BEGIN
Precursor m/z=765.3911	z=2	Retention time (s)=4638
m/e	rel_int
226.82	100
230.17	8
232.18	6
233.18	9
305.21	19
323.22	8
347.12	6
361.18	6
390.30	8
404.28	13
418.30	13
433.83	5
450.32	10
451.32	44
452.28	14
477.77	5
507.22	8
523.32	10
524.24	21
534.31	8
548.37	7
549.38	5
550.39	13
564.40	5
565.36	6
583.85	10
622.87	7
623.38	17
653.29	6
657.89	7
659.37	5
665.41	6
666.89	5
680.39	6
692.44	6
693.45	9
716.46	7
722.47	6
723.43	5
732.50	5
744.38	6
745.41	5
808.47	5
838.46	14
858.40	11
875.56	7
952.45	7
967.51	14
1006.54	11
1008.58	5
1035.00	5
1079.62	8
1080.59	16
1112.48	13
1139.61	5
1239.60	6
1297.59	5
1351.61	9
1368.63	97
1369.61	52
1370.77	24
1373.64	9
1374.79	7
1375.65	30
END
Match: [+304.2071]-IC[+57.0215]WLEYGER (strong)
Calculated mass: 1528.7669 Da | Precursor error: +0.5 ppm | Bond coverage: 5 of 8 | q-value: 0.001 | Protein match: Urocanate hydratase (hutU, Q6MJM2) | Residues: 407-415 | Taxon: Bdellovibrio bacteriovorus | Order taken from the database: W3-L4, G7-R9
Annotation: 361.18: y3, 524.24: y4, 653.29: y5, 952.45: y7, 1112.48: y8, 418.30: b1, 1006.54: b5, 507.22: y4-NH3, 390.30: a1, 305.21: tag ion
Probably co-isolated: [+304.2071]-FASLDELK[+304.2071] (2+), giving 451.32: y1, 523.32: b2, 564.40: y2, 693.45: y3, 723.43: b4, 838.46: b5, 967.51: b6, 1080.59: b7

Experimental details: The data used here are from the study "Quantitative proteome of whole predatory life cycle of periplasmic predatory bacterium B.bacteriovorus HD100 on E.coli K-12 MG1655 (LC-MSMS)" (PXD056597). The sample is from Bdellovibrio bacteriovorus HD100. Protein cleavage by trypsin. Source instrument: Orbitrap Fusion Lumos.